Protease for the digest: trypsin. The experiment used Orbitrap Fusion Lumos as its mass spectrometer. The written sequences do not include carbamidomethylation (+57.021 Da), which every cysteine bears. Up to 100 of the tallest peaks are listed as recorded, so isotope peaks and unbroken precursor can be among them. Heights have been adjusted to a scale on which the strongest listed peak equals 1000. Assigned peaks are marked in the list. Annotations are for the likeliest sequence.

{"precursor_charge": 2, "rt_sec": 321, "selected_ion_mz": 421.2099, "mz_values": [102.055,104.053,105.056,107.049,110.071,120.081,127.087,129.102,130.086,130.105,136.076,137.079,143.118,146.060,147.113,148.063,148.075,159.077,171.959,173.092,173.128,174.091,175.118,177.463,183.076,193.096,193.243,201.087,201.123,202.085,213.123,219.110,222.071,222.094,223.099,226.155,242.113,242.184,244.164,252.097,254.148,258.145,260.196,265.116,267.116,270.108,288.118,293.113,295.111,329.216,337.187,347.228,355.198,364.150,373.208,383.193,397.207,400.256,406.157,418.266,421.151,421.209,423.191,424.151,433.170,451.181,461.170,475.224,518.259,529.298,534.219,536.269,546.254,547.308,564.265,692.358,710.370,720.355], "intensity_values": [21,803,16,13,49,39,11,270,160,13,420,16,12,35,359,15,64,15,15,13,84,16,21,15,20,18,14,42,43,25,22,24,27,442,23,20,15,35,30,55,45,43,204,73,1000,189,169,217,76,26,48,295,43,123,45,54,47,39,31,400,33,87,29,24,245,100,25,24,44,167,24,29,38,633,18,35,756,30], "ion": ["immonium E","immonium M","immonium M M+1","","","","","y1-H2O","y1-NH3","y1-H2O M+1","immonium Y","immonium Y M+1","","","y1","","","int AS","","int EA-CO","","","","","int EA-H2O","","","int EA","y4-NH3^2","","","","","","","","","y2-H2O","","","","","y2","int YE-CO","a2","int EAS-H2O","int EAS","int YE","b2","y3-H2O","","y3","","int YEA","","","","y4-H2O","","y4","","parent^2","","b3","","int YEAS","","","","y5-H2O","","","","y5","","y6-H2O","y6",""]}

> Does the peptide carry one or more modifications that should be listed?
Negative.

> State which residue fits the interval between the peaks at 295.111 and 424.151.
Gap of 129.040 observed, consistent with residue mass 129.043 for glutamate (E).

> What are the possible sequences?
MYEASIK 0.99

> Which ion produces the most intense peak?
Identity of m/z 267.116: a2 - the first 2 residues (MY), charge 1+, minus CO.

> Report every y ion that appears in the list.
y1, y2, y3, y4, y5 and y6.

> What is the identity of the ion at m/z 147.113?
The signal at m/z 147.113 is annotated y1: the last residue (K), charge 1+.